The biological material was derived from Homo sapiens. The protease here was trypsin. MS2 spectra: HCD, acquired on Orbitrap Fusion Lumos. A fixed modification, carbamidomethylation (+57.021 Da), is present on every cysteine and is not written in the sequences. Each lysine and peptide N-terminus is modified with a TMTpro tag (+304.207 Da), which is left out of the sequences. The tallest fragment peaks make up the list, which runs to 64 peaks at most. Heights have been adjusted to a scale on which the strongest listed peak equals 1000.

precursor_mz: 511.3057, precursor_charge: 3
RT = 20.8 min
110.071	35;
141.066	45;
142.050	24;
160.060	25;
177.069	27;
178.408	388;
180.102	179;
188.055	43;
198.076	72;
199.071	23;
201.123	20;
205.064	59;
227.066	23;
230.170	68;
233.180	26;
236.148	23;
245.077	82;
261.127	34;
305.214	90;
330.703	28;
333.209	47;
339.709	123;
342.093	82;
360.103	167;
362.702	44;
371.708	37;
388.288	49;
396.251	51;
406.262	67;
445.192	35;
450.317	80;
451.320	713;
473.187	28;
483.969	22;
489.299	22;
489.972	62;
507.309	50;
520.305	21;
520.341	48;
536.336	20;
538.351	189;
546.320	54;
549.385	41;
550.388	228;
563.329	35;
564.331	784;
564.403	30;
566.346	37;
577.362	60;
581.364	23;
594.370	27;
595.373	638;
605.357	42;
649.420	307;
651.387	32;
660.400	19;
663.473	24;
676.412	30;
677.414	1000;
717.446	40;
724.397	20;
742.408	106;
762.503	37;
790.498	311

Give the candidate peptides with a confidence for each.
TTGILM[Oxidation]GSK
Conf.: very high, 99%
Close rivals: none close

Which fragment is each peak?
451.320 = y1, 538.351 = y2, 595.373 = y3, 742.408 = y4, 371.708 = y4^2, 406.262 = b1, 507.309 = b2, 564.331 = b3, 677.414 = b4, 790.498 = b5, 520.341 = y2-H2O, 577.362 = y3-H2O, 724.397 = y4-H2O, 339.709 = y4-CH4SO^2, 362.702 = y4-H2O^2, 489.299 = b2-H2O, 546.320 = b3-H2O, 536.336 = a3, 649.420 = a4, 762.503 = a5, 489.972 = parent-CH4SO^3, 177.069 = int. M[Oxidation]G-CO, 205.064 = int. M[Oxidation]G, 261.127 = int. LM[Oxidation], 305.214 = whole tag